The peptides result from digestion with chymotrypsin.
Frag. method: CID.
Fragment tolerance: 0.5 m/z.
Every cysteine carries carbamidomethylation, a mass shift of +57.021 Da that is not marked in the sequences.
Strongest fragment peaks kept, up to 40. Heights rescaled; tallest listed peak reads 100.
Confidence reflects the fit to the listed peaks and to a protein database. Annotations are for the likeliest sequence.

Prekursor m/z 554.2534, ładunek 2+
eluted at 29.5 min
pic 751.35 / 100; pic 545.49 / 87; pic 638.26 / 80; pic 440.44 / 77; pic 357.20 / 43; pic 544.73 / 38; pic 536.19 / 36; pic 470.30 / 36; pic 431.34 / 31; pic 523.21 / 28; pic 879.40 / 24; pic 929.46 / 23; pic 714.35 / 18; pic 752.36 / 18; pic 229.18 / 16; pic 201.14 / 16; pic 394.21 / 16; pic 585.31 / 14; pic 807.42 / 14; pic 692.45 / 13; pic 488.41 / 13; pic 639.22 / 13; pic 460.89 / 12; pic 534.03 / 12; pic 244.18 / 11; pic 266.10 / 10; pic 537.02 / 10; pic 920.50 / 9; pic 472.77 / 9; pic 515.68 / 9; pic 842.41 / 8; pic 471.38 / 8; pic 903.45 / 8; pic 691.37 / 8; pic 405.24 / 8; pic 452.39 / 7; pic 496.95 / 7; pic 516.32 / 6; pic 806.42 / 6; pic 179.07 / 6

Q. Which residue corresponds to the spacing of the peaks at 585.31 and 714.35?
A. The gap amounts to 129.04; the matching residue is glutamate (E) at residue mass 129.04.

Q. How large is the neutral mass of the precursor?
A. A neutral mass of 1106.492 Da follows from (m/z − 1.00728) × 2.

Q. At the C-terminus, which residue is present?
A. C = cysteine.

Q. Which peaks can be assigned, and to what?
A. 179.07 = y1 +C | 266.10 = y2 +S | 394.21 = y3 +K | 523.21 = y4 +E | 638.26 = y5 +D | 751.35 = y6 +L | 879.40 = y7 +Q | 440.44 = y7 2+ | 496.95 = y8 2+ +L | 229.18 = b2 +DL | 357.20 = b3 +Q | 470.30 = b4 +L | 585.31 = b5 +D | 714.35 = b6 +E | 842.41 = b7 +K | 929.46 = b8 +S | 431.34 = y7-H2O 2+ | 452.39 = b4-H2O | 201.14 = a2 | 545.49 = precursor-H2O 2+ | 471.38 = b4 isotope | 639.22 = y5 isotope | 752.36 = y6 isotope

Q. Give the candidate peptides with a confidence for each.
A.
1) DLQLDEKSC (99%)

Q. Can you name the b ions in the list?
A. b2, b3, b4, b5, b6, b7 and b8.